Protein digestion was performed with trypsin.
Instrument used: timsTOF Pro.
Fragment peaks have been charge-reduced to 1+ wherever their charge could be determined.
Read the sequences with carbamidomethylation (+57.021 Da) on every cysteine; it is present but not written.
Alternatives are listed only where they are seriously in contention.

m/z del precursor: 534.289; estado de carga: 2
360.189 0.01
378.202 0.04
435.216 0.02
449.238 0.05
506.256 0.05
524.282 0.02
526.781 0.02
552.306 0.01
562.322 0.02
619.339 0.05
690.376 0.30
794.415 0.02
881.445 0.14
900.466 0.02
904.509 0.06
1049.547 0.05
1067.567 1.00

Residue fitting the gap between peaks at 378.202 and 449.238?
The observed gap, 71.036, agrees with the residue mass of alanine (A), 71.037.

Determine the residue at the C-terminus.
Lysine, written K.

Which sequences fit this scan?
YK[hydroxyisobutyryl]AIASNSK (prob. 90%)

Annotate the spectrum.
1067.567 (p); 690.376 (y7); 904.509 (y8); 619.339 (y6); 506.256 (y5); 449.238 (b3); 378.202 (b2); 562.322 (b4); 435.216 (y4); 360.189 (b2-H2O)

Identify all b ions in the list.
b2, b3 and b4.